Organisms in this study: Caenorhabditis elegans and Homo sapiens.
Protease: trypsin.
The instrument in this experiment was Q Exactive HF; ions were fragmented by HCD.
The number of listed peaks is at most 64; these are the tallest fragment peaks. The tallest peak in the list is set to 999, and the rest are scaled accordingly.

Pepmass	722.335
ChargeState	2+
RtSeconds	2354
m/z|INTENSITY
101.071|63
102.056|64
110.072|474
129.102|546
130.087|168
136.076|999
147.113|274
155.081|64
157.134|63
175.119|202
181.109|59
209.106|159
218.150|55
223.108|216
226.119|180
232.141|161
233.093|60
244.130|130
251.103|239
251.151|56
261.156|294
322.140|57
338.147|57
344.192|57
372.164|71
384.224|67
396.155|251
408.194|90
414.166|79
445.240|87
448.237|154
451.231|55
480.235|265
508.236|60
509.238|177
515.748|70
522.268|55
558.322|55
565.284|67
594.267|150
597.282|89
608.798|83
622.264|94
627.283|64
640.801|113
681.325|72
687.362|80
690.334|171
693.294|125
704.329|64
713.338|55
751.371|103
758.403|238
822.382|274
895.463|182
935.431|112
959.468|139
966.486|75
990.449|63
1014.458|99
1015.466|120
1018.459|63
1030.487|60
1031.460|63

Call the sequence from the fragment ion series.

The precursor ion at m/z 722.335 carries charge 2+, so its neutral mass is 1442.655 Da.

y ladder, read from the C-terminal end, beginning with water plus a proton (19.018):
y1 147.113: +128.095 = K
y2 261.156: +114.043 = N
y3 408.194: +147.038 = M(+15.99)
y4 509.238: +101.044 = T
y6 751.371: +242.133 = a gap that could be E + L/I, or K + N
y8 959.468: +208.097 = a gap that could be A + H
y9 1030.487: +71.019 = A
Final y -> MH+: 413.18 = an unresolved gap

With a proton (1.007) as the starting point, the b ladder from the N-terminus reads:
b2 251.103: +250.096 = a gap that could be S + Y
b3 414.166: +163.063 = Y
b5 622.264: +208.098 = a gap that could be A + H
b6 693.294: +71.030 = A
b8 935.431: +242.137 = a gap that could be E + L/I, or K + N

Between the cleavages of b 622.264 and y 959.468, by the precursor mass: 137.06 = H

These steps get as far as (250.096 Da)YAHA(242.137 Da)TM[Oxidation]NK, leaving the gaps open.

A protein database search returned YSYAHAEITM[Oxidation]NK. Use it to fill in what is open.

YS weighs 250.095, for the gap of 250.096.
EI weighs 242.127, for the gap of 242.137.
Total: 1442.650 Da calculated, 1442.655 Da from the precursor.

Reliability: firm, 99%
Fragment annotation: E immonium 102.056, H immonium 110.072, y1-H2O 129.102, y1-NH3 130.087, Y immonium 136.076, y1 147.113, a2 223.108, b2-H2O 233.093, y2-NH3 244.130, b2 251.103, y2 261.156, internal SYA 322.140, b6-H2O²⁺ 338.147, y3-CH4SO 344.192, b3-H2O 396.155, y3 408.194, b3 414.166, y4-CH4SO 445.240, y8-CH4SO²⁺ 448.237, internal HAEI 451.231, y8²⁺ 480.235, y4 509.238, y9²⁺ 515.748, y5-CH4SO 558.322, y10-CH4SO²⁺ 565.284, a5 594.267, y10²⁺ 597.282, y11-CH4SO²⁺ 608.798, b5 622.264, y11²⁺ 640.801, p-CH4SO²⁺ 690.334, b6 693.294, p-H2O²⁺ 713.338, y6 751.371, y7-CH4SO 758.403, y8-CH4SO 895.463, b8 935.431, y8 959.468, b9-H2O 1018.459, y9 1030.487